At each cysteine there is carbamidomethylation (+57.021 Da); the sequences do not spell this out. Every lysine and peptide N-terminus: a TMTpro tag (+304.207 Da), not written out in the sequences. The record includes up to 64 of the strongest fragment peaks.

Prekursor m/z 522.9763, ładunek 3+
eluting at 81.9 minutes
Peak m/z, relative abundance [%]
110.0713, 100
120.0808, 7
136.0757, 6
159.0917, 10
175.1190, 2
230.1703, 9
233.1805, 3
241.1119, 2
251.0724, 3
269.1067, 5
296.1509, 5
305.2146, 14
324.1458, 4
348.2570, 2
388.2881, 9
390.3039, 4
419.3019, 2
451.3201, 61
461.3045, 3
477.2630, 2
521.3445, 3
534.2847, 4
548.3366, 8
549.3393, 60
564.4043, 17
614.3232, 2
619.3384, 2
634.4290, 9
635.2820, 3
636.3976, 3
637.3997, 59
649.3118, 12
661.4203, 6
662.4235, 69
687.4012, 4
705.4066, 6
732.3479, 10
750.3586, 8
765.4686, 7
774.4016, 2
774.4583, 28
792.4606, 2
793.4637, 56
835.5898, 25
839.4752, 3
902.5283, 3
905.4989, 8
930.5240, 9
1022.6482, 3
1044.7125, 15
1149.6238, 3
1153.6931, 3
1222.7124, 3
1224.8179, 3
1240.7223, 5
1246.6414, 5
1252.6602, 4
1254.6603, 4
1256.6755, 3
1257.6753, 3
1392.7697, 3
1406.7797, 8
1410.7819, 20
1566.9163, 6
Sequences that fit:
- LMIMHWK: confident, 99%
PTMs: only the fixed ones
Molecular formula: C61[13C]14H121N13[15N]4O14S2
Theoretical neutral mass: 1565.9071 Da
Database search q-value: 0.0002
Source protein: Transcription elongation factor A protein-like 1 (Tceal1, Q5PPP3)
Residues: 150-156
Assignments:
- 110.07: imm. H
- 159.09: imm. W
- 241.11: internal MH-CO
- 269.11: internal MH
- 296.15: internal HW-CO
- 305.21: cleaved tag
- 324.15: internal HW
- 390.30: a1
- 451.32: y1
- 521.34: a2
- 549.34: b2
- 634.43: a3
- 637.40: y2
- 662.42: b3
- 765.47: a4
- 774.46: y3
- 793.46: b4
- 902.53: a5
- 905.50: y4
- 930.52: b5
- 1149.62: y6
- 1566.92: parent

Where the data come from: Sampled organism(s): Rattus norvegicus. Sample conditions: material: hippocampus; time: young adult (8 weeks old at start); tmt mix: ethanol gavage and water gavage rats; fraction: 5. Digestion was done with trypsin. Note that the instrument was Q Exactive HF.